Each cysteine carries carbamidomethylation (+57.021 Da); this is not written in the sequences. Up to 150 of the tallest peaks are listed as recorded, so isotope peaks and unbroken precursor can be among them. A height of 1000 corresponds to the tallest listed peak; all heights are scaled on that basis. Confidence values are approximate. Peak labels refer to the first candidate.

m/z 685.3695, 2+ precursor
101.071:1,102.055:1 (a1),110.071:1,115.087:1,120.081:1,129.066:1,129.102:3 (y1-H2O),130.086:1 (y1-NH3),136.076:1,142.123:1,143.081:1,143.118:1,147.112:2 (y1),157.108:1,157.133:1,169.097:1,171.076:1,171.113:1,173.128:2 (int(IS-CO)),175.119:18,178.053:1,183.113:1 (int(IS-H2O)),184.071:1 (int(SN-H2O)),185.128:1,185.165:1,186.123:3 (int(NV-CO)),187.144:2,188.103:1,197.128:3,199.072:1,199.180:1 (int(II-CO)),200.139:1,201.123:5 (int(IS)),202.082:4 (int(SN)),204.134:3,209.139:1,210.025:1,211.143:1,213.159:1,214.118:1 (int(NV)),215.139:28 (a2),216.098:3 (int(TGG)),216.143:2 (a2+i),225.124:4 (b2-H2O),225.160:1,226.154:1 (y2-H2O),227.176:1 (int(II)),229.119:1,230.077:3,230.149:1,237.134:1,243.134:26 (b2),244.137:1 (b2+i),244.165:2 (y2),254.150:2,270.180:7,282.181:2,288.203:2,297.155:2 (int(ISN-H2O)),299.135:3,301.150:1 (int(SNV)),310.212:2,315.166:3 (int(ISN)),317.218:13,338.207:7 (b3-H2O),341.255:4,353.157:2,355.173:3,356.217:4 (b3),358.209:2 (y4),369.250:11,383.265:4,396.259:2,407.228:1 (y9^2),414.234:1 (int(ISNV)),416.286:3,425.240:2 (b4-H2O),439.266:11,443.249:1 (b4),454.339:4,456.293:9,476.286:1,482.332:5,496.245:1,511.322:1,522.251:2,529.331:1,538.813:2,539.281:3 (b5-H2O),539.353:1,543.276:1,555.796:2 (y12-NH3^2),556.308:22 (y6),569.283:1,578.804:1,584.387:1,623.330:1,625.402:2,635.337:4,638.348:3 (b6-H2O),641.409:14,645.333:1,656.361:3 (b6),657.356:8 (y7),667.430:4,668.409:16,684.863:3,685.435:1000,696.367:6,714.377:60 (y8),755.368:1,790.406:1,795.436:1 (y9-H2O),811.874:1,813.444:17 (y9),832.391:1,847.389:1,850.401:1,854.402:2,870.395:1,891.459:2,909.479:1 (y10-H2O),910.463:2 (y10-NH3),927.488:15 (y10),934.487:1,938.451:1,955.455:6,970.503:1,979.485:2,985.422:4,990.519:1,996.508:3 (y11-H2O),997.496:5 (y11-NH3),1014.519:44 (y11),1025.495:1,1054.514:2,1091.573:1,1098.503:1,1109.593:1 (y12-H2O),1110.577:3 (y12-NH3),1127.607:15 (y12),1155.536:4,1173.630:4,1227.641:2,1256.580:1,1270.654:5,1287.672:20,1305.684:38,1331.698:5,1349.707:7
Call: EIISNVGTPTGGPK (prob. 0.99)
Chemical formula: C59H100N16O21 | Theoretical neutral mass: 1368.7249 Da | Mass error: -0.3 ppm | Intensity explained: 20% | Cleavages seen: 10 of 13 | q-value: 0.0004 | Protein: Zinc finger CCCH domain-containing protein 14 (LOC107831868, A0A1S4DP05) | Location: 230-243 | Order taken from the database: E1-I2, P9-T10

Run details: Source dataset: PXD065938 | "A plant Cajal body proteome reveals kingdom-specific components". Species of origin: Nicotiana benthamiana. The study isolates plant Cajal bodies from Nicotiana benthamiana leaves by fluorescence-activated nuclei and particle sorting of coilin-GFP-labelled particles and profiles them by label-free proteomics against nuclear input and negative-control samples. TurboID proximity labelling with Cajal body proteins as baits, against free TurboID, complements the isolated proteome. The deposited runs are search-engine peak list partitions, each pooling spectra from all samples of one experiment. The sample: material: leaf nuclear fractions and isolated Cajal bodies; extract: fluorescence-activated sorted nuclei and particles, crosslink reversed; method: label-free, Orbitrap Exploris 480, top20 HCD; pooled peak list. The protease here was trypsin. Where isotope peaks gave a fragment's charge, it was converted to its singly charged m/z.